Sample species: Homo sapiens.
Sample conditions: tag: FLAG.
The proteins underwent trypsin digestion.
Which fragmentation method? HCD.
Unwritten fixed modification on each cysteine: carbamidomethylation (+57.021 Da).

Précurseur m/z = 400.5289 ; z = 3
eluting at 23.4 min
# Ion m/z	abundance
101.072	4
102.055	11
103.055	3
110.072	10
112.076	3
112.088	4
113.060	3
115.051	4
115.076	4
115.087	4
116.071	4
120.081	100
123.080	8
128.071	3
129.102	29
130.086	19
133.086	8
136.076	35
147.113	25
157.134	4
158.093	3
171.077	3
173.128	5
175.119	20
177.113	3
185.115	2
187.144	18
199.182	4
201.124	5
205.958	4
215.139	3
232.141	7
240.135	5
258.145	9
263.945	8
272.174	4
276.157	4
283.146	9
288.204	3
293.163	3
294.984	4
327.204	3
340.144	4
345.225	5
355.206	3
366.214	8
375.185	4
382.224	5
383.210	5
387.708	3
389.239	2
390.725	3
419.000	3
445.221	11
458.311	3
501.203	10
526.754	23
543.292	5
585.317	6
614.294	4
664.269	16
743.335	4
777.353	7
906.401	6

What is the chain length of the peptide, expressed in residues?
9 residues long.

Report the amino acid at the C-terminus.
Lysine, K.

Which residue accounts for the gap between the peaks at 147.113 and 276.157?
For a gap of 129.044, the match is glutamate (E), with residue mass 129.043.

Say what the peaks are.
147.11 is y1; 276.16 is y2; 389.24 is y3; 387.71 is y6 2+; 445.22 is y7 2+; 526.75 is y8 2+; 129.10 is y1-H2O; 130.09 is y1-NH3; 258.15 is y2-H2O; 340.14 is b5-NH3 2+; 283.15 is a2; 501.20 is internal-DRND; 102.06 is immonium E; 112.09 is immonium R-NH3; 120.08 is immonium F; 136.08 is immonium Y

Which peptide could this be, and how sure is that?
FYDRNDIEK
ID confidence: almost certain, 99%
Could also be: -

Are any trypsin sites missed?
The count is 1, after R4.